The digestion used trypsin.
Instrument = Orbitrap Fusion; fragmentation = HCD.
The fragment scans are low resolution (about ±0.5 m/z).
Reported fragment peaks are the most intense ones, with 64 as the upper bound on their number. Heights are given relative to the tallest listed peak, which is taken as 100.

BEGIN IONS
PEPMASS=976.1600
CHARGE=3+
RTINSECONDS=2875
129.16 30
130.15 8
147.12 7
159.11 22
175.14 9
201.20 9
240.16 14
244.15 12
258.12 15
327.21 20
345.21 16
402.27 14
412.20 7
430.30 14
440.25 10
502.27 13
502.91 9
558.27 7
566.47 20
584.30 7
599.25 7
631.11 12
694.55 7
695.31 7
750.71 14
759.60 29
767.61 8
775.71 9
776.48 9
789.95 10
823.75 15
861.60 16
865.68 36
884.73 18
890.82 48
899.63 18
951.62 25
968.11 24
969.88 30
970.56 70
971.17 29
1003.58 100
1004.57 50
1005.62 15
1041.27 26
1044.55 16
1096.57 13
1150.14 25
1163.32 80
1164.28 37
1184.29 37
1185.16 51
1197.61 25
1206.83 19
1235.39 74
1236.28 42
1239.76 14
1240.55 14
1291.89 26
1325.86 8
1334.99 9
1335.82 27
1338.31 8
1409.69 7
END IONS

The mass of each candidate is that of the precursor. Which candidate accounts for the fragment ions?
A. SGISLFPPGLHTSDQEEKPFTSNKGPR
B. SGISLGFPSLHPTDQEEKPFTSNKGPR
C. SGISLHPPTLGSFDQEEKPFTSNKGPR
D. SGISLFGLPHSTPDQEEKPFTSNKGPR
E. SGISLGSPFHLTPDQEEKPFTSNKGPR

SGISLGSPFHLTPDQEEKPFTSNKGPR, listed as E. Number of matched b and y ions: 14 for A, 16 for B, 14 for C, 18 for D and 20 for E.

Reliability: confident
Peak annotations: y1 at 175.14; b3-H2O at 240.16; b3 at 258.12; b4-H2O at 327.21; b4 at 345.21; a5 at 430.30; b5-H2O or y4-NH3 at 440.25; y9++ at 502.27; y10++ at 566.47; b7-H2O at 584.30; b12++ at 599.25; y11++ at 631.11; y18+++ at 694.55; y13++ or y7 at 759.60; y23+++ at 861.60; y15++ at 865.68; y24+++ at 890.82; p-H2O+++ at 970.56; y9 at 1003.58; y9 13C at 1004.57; y18++ at 1041.27; b11 at 1096.57; y20++ at 1163.32; b12 at 1197.61; y21++ at 1206.83; y22++ at 1235.39; y23++ at 1291.89; b14 at 1409.69